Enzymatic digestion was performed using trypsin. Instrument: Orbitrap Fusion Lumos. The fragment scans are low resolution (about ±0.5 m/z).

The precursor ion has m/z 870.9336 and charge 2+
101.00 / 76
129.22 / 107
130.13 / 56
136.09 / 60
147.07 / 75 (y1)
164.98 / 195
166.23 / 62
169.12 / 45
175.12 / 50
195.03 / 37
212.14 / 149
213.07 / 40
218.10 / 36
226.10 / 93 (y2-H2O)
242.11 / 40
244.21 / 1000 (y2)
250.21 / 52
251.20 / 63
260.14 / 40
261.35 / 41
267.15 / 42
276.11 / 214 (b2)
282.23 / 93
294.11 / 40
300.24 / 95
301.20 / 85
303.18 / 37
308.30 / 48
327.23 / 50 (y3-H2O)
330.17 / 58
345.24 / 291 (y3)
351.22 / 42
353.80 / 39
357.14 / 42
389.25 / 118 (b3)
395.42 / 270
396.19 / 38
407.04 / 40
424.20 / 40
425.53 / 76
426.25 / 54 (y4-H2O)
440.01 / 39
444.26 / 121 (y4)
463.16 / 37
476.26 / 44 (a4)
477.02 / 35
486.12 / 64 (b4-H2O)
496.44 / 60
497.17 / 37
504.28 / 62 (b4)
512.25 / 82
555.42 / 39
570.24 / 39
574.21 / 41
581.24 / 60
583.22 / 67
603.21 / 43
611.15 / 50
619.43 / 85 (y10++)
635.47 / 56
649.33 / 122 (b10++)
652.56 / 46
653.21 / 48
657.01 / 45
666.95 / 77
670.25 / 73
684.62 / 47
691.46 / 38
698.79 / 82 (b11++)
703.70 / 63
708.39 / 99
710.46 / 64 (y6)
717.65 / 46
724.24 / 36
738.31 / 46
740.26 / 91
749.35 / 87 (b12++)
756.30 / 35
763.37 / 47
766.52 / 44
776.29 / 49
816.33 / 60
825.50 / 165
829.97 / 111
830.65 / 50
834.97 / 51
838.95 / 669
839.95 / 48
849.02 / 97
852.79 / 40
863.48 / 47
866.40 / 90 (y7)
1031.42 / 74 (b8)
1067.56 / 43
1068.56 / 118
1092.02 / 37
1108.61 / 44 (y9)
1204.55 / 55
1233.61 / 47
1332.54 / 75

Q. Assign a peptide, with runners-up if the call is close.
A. M(+15.99)QLDEELRHEVTPK
Confidence: very high

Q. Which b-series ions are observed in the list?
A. b2, b3, b4, b8, b10, b11 and b12.